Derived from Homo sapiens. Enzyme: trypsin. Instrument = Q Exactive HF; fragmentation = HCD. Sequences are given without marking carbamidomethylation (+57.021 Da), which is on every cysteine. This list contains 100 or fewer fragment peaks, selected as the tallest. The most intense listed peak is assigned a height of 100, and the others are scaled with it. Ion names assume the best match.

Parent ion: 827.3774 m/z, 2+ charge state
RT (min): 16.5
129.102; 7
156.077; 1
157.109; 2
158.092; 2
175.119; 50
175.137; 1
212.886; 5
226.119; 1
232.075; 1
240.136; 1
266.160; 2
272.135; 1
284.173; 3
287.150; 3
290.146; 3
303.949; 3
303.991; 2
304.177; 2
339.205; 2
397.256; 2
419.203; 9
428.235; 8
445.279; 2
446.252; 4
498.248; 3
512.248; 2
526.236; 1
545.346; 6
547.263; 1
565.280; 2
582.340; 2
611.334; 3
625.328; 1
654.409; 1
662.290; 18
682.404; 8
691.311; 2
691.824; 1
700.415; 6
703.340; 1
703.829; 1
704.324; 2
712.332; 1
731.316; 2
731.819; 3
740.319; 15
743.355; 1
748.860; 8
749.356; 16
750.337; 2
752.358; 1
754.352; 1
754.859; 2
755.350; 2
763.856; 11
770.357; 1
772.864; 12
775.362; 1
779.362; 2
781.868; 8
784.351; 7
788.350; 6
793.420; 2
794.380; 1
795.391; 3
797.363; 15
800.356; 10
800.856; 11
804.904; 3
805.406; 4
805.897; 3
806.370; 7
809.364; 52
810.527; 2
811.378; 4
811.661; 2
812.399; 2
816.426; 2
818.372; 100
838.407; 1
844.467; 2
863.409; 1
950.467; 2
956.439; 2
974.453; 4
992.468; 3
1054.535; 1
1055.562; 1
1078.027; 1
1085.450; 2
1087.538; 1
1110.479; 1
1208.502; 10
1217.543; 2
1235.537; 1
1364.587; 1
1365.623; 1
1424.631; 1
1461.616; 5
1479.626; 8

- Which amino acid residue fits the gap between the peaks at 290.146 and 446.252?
  Between the peaks lies a gap of 156.106, matching arginine (R), for which the residue mass is 156.101.

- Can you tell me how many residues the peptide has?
  Residues: 13.

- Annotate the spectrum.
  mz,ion
818.372,parent-H2O^2
175.119,y1
662.290,b5
740.319,b12^2
1208.502,b10
419.203,b3
1479.626,b12
428.235,y3-H2O
1461.616,b12-H2O
974.453,y8-H2O
446.252,y3
290.146,y2
287.150,b2-NH3
992.468,y8
304.177,b2
158.092,y1-NH3
731.316,b12-H2O^2
1217.543,y10-H2O
157.109,y1-H2O
547.263,b4
272.135,y2-H2O
1364.587,b11
1235.537,y10

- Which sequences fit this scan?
  FRDQDLASCDRDR
Estimated confidence: high, 99%